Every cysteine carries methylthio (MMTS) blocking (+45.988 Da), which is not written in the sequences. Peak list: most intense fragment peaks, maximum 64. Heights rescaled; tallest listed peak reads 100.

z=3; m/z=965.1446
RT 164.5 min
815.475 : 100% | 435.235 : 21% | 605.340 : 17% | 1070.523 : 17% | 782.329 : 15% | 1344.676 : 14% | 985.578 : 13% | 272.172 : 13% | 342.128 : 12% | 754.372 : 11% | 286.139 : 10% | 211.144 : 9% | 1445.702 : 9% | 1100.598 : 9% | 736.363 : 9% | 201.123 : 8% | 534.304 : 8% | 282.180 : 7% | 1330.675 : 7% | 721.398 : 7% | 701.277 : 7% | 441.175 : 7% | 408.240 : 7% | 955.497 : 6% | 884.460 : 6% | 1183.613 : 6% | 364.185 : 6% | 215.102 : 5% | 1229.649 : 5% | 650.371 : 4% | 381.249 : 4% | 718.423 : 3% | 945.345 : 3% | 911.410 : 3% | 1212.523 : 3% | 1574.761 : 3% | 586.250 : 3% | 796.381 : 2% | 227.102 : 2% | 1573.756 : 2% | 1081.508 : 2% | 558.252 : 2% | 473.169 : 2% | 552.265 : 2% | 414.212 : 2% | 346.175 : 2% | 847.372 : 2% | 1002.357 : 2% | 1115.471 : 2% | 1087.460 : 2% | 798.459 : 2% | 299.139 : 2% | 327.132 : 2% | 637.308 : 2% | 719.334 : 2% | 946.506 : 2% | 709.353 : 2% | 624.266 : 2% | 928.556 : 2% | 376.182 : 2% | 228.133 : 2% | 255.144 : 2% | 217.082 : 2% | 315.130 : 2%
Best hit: TVYYNLPLPEDMLDEDGLPLAVYPR
Confidence in the match: very high
Calculated mass: 2892.4255 Da
Precursor error: -4.7 ppm
Matched intensity: 76%
Bond coverage: 14 of 24
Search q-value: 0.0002
Protein: Phospholipid-transporting ATPase DNF2 (DNF2, Q12675)
Position in protein: 207-231
Organism: Saccharomyces cerevisiae
Order not shown by the fragments: T1-V2, Y4-L6, P7-L13, P24-R25
Peaks accounted for:
815.475 : 100% <y7> | 435.235 : 21% <y3> | 605.340 : 17% <y5> | 1070.523 : 17% <y19²⁺> | 782.329 : 15% <unassigned> | 1344.676 : 14% <y12> | 985.578 : 13% <y9> | 272.172 : 13% <y2> | 342.128 : 12% <int. PED> | 754.372 : 11% <b6> | 286.139 : 10% <int. DGL> | 211.144 : 9% <int. LP> | 1445.702 : 9% <unassigned> | 1100.598 : 9% <y10> | 736.363 : 9% <b6-H2O> | 201.123 : 8% <b2> | 534.304 : 8% <y4> | 282.180 : 7% <int. PLA> | 1330.675 : 7% <unassigned> | 721.398 : 7% <unassigned> | 701.277 : 7% <int. PEDMLD> | 441.175 : 7% <int. YYN> | 408.240 : 7% <y7²⁺> | 955.497 : 6% <unassigned> | 884.460 : 6% <unassigned> | 1183.613 : 6% <unassigned> | 364.185 : 6% <b3> | 215.102 : 5% <unassigned> | 1229.649 : 5% <y11> | 650.371 : 4% <unassigned> | 381.249 : 4% <int. GLPL> | 718.423 : 3% <y6> | 945.345 : 3% <unassigned> | 911.410 : 3% <unassigned> | 1212.523 : 3% <unassigned> | 1574.761 : 3% <unassigned> | 586.250 : 3% <int. PEDML> | 796.381 : 2% <unassigned> | 227.102 : 2% <int. PE> | 1573.756 : 2% <unassigned> | 1081.508 : 2% <unassigned> | 558.252 : 2% <unassigned> | 473.169 : 2% <int. PEDM> | 552.265 : 2% <int. PLPED> | 414.212 : 2% <unassigned> | 346.175 : 2% <b3-H2O> | 847.372 : 2% <unassigned> | 1002.357 : 2% <unassigned> | 1115.471 : 2% <unassigned> | 1087.460 : 2% <unassigned> | 798.459 : 2% <y7-NH3> | 299.139 : 2% <int. YY-CO> | 327.132 : 2% <int. YY> | 637.308 : 2% <unassigned> | 719.334 : 2% <unassigned> | 946.506 : 2% <b8-H2O> | 709.353 : 2% <unassigned> | 624.266 : 2% <b5-NH3> | 928.556 : 2% <y8> | 376.182 : 2% <unassigned> | 228.133 : 2% <int. NL> | 255.144 : 2% <y2-NH3> | 217.082 : 2% <unassigned> | 315.130 : 2% <unassigned>

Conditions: Organism: Saccharomyces cerevisiae. Recorded for this sample: material: whole cell lysate, affinity pulldown eluate; medium: YPD; time: mid-exponential phase. Digestion: trypsin. Analysis was carried out on Q Exactive.